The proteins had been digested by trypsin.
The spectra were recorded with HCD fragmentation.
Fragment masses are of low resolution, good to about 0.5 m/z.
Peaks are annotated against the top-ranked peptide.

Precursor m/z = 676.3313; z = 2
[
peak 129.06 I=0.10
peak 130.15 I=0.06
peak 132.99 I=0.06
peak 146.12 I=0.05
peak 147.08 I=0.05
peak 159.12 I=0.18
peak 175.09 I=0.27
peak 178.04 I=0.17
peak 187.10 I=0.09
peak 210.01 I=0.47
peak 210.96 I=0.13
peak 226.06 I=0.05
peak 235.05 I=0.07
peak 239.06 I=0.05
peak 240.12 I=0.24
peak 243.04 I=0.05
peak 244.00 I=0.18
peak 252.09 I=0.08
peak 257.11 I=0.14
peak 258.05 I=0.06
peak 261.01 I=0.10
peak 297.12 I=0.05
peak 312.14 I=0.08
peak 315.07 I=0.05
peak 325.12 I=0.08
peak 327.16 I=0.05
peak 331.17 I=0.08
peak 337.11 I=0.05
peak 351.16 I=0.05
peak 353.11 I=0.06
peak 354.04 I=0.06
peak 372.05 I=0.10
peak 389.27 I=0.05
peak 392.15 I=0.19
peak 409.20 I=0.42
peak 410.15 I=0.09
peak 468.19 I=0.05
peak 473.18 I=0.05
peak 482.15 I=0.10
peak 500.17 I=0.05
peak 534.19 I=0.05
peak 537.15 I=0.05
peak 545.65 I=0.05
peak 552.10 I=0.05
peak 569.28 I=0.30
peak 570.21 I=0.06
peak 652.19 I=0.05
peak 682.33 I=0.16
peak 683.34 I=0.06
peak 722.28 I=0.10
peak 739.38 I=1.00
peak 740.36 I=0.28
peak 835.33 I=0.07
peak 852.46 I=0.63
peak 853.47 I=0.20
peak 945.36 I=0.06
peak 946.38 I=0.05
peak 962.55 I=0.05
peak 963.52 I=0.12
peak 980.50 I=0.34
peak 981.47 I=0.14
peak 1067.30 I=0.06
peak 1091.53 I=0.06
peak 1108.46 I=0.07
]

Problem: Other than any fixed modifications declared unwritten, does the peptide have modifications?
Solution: Yes, record carbamidomethylation on C9.

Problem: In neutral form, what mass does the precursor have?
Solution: 1350.648 Da; that is (m/z − 1.00728) times 2.

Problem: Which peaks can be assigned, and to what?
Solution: 175.09 is y1, 226.06 is b3-H2O, 244.00 is b3, 312.14 is y2, 354.04 is b4-H2O, 372.05 is b4, 392.15 is y3-NH3, 409.20 is y3, 410.15 is y3 isotope, 482.15 is b5-H2O, 500.17 is b5, 569.28 is y4, 570.21 is y4 isotope, 652.19 is b7-H2O, 682.33 is y5, 683.34 is y5 isotope, 722.28 is y6-NH3, 739.38 is y6, 740.36 is y6 isotope, 835.33 is y7-NH3, 852.46 is y7, 853.47 is y7 isotope, 963.52 is y8-NH3, 980.50 is y8, 981.47 is y8 isotope, 1091.53 is y9-NH3, 1108.46 is y9

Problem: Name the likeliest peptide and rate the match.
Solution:
- GGEQQLGLC[+57.0215]PHR | 99%

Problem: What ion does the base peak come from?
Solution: That peak, m/z 739.38, is y6: the last 6 residues (GLCPHR), charge 1+.

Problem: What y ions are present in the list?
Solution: y1, y2, y3, y4, y5, y6, y7, y8 and y9.